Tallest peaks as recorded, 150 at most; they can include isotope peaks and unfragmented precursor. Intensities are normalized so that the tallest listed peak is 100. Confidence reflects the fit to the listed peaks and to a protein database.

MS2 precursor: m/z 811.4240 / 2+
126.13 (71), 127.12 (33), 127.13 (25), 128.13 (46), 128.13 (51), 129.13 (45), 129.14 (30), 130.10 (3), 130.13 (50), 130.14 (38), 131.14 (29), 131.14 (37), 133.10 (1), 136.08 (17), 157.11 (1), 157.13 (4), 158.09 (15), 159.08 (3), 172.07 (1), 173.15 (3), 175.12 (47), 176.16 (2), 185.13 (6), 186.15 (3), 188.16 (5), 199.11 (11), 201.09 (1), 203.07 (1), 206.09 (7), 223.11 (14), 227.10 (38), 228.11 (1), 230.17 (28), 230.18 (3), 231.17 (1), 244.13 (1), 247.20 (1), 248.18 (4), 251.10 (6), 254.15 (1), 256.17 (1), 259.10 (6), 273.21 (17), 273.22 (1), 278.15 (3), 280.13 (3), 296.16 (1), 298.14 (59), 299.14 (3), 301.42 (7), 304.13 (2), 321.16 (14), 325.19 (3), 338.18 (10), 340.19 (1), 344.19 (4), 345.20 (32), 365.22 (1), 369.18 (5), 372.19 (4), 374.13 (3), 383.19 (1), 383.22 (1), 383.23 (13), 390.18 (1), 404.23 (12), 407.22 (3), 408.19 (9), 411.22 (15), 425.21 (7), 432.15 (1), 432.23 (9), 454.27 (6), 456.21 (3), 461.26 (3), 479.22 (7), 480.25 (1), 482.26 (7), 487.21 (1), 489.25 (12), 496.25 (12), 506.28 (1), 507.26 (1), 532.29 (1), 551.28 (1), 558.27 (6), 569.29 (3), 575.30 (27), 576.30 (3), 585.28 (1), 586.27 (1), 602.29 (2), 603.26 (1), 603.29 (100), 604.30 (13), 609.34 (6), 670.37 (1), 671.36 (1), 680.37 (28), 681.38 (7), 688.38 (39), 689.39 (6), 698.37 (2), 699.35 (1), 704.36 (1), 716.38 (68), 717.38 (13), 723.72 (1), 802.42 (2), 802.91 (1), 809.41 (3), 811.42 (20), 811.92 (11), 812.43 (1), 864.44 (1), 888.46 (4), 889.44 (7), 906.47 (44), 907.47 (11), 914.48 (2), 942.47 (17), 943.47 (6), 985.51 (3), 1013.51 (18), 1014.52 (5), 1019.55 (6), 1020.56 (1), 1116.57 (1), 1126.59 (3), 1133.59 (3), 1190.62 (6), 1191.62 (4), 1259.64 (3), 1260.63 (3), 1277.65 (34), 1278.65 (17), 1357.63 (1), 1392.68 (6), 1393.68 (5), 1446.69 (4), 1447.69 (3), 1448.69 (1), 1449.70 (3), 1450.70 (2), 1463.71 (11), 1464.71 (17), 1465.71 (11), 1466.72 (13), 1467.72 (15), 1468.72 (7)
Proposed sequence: (tmt)-DSGNIPEAIASYR
Confidence in the match: confident, 99%
Theoretical neutral mass: 1620.8310 Da | Protein: UDP-N-acetylglucosamine--peptide N-acetylglucosaminyltransferase 110 kDa subunit (Ogt, Q8CGY8) | Protein positions: 441-453 | Neutral mass: 1620.833 Da
Assignments:
126.13: reporter
127.12: reporter
127.13: reporter
128.13: reporter
128.13: reporter
129.13: reporter
129.14: reporter
130.13: reporter
130.14: reporter
131.14: reporter
131.14: reporter
136.08: imm Y
157.11: y_1-H2O
157.13: internal AI-CO
158.09: y_1-NH3
159.08: internal AS
172.07: internal GN
175.12: y_1
185.13: internal AI
199.11: internal PE-CO
201.09: internal EA
223.11: internal SY-CO
227.10: internal PE
228.11: internal PE+i
230.17: intact tag
231.17: intact tag+i
251.10: internal SY
256.17: internal AIA
259.10: internal SGN
280.13: internal PEA-H2O
298.14: internal PEA
299.14: internal PEA+i
321.16: y_2-NH3
325.19: internal NIP
338.18: y_2
340.19: internal IPE
345.20: b_1
372.19: internal SGNI
404.23: a_2
408.19: y_3-NH3
411.22: internal IPEA
425.21: y_3
432.23: b_2
461.26: a_3
479.22: y_4-NH3
482.26: internal PEAIA
489.25: b_3
496.25: y_4
569.29: internal PEAIAS
575.30: a_4
576.30: a_4+i
585.28: b_4-H2O
586.27: b_4-NH3
603.29: b_4
604.30: b_4+i
609.34: y_5
680.37: y_6
681.38: y_6+i
688.38: a_5
689.39: a_5+i
698.37: b_5-H2O
699.35: b_5-NH3
716.38: b_5
717.38: b_5+i
802.42: precursor-H2O²⁺
802.91: precursor-H2O²⁺+i
809.41: y_7
811.42: precursor²⁺
811.92: precursor²⁺+i
812.43: precursor²⁺+2i
888.46: y_8-H2O
889.44: y_8-NH3
906.47: y_8
907.47: y_8+i
914.48: a_7
942.47: b_7
943.47: b_7+i
985.51: a_8
1013.51: b_8
1014.52: b_8+i
1019.55: y_9
1020.56: y_9+i
1116.57: y_10-NH3
1126.59: b_9
1133.59: y_10
1190.62: y_11
1191.62: y_11+i
1259.64: y_12-H2O
1260.63: y_12-NH3
1277.65: y_12
1278.65: y_12+i

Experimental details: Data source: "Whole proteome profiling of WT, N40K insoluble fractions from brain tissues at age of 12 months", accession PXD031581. Material from Mus musculus was analysed. Hippocampus extracted with RIPA; insoluble pellet in 8 M urea/2% SDS, in-gel digestion, TMT labeling, basic pH RP-HPLC into 80 fractions, 2.5 h C18 nanoLC gradient, Q Exactive HF data-dependent MS/MS. Recorded for this sample: run type: fraction series; material: hippocampus; time: 12 months of age; extract: RIPA-insoluble fraction (8 M urea, 2% SDS); tmt mix: wild type and N40K transgenic; fraction: 32. Peptides were generated by digestion with trypsin. Acquisition details: instrument Q Exactive HF, fragmentation HCD.